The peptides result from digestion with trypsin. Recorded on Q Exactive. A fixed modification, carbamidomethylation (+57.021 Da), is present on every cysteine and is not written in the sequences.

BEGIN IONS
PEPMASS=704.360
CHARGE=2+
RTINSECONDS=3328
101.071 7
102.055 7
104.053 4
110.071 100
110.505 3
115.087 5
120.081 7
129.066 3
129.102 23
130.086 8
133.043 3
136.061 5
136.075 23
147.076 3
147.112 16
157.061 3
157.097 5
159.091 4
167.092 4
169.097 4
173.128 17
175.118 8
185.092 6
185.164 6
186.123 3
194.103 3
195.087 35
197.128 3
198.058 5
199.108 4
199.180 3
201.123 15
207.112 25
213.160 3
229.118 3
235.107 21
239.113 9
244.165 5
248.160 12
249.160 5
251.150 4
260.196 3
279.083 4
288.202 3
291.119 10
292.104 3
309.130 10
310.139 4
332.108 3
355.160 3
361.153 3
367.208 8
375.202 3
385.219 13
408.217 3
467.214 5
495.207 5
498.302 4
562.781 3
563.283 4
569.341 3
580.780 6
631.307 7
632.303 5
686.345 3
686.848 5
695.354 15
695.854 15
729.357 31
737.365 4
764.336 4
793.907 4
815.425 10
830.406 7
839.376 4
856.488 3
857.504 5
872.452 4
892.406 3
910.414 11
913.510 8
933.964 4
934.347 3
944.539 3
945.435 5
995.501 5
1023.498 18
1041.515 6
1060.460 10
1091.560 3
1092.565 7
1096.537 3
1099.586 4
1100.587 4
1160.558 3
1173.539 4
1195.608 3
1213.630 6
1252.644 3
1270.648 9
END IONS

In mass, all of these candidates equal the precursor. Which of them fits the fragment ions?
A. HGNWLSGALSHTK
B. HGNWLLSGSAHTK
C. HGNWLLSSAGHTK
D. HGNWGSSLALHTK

Option: D; peptide: HGNWGSSLALHTK.

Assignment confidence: 0.99
Explained peaks: immonium H (110.071), b2 (195.087), y1-H2O (129.102), b10 (1023.498), SL-CO internal (173.128), y1 (147.112), precursor-H2O²⁺+i (695.854), SL internal (201.123), precursor-H2O²⁺ (695.354), y3 (385.219), y2 (248.160), b9 (910.414), b3-H2O (291.119), b3 (309.130), y12 (1270.648), HT internal (239.113), y3-H2O (367.208), y9 (913.510), y1-NH3 (130.086), b12²⁺ (631.307), b11²⁺ (580.780), y11 (1213.630), b4 (495.207), a10 (995.501), a4 (467.214), y10+i (1100.587), y4 (498.302), a2 (167.092), y10 (1099.586), b8 (839.376), LH internal (251.150), immonium W (159.091), y8 (856.488), y12-H2O (1252.644), y5 (569.341), b11 (1160.558), y11-H2O (1195.608), b9-H2O (892.406), b3-NH3 (292.104)